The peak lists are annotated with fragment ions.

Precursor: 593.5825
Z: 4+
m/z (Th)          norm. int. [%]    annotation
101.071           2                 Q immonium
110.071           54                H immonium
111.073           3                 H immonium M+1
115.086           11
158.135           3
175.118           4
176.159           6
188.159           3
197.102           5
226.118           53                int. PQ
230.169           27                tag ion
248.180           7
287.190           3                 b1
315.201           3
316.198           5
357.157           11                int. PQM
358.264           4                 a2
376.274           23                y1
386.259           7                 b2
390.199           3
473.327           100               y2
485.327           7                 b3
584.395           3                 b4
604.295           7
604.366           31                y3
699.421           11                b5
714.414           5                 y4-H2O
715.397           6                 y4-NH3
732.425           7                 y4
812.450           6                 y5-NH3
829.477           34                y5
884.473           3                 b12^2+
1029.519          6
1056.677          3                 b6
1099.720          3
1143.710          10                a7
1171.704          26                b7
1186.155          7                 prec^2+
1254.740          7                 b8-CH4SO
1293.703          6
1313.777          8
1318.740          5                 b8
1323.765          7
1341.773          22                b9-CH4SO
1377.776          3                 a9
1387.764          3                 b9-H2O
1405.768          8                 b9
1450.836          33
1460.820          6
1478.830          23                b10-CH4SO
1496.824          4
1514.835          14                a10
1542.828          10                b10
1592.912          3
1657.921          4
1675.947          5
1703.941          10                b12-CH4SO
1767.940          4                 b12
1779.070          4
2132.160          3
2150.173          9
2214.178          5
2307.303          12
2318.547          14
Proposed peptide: (tmt)-GVVVDK(tmt)DM(ox)SHPQMPK(tmt)
Chance of being right: 0.99
Other candidates: none close
Mods: a TMT 6/10/11-plex tag on the N-terminus, a TMT 6/10/11-plex tag on K6, oxidation on M8 and a TMT 6/10/11-plex tag on K15; Elemental formula: C95[13C]12H178N23[15N]3O29S2; Calculated mass: 2370.3008 Da; Precursor error: +0.0 ppm; Share of listed intensity explained: 75%; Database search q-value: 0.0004

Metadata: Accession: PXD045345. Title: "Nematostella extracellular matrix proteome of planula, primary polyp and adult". In terms of species, the sample is from Nematostella vectensis. Sample conditions: material: decellularized mesoglea (extracellular matrix). Cleaved with trypsin. These spectra were measured on Q Exactive.